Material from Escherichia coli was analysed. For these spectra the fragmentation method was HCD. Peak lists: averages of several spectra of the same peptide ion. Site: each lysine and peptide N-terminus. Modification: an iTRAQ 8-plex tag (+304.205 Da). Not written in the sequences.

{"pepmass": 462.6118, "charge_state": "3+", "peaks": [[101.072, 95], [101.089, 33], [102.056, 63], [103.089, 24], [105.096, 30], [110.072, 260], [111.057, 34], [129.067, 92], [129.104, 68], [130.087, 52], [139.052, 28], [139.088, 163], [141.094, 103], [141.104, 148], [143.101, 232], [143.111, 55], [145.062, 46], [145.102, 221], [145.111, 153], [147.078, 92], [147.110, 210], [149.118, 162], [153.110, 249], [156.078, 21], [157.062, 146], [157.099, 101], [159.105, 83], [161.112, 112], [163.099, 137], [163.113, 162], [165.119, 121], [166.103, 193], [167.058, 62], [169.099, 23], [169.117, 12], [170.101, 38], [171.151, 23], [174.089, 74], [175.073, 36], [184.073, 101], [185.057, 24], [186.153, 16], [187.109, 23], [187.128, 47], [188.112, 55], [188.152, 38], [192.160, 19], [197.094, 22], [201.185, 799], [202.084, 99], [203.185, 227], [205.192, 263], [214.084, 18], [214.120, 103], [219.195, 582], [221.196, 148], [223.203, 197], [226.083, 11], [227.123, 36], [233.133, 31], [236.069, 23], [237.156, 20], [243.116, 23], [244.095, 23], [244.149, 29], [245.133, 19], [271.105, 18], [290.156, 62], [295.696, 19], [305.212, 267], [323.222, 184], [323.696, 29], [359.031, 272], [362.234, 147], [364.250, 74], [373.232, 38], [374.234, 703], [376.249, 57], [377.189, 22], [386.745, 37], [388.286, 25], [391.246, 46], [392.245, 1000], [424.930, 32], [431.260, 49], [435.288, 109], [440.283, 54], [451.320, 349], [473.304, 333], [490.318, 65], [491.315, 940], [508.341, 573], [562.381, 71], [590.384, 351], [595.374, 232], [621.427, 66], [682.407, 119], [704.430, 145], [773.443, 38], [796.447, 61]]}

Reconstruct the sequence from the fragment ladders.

Precursor record: m/z 462.6118 | charge 3+ | neutral mass 1384.814 Da.

y series, C-terminal residue first, counted from water plus a proton (19.018):
y1 451.320: +432.302 = K(+304.21)
y2 508.341: +57.021 = G
y3 595.374: +87.033 = S
y4 682.407: +87.033 = S
y5 796.447: +114.040 = N
The whole peptide (MH+) lies 589.37 above the last y ion, matching an unassigned stretch

Starting from a proton (1.007), the b series reads from the N-terminus:
b1 392.245: +391.238 = S with the terminal +304.21
b2 491.315: +99.070 = V
b3 590.384: +99.069 = V
b4 704.430: +114.046 = N

The matched sequence, SVVNSSGK, has a theoretical mass of 1384.814 Da.

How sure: secure
Peak identities: 305.21 tag ion; 364.25 a1; 392.25 b1; 451.32 y1; 473.30 b2-18; 491.32 b2; 508.34 y2; 590.38 b3; 595.37 y3; 682.41 y4; 704.43 b4; 773.44 b5-18; 796.45 y5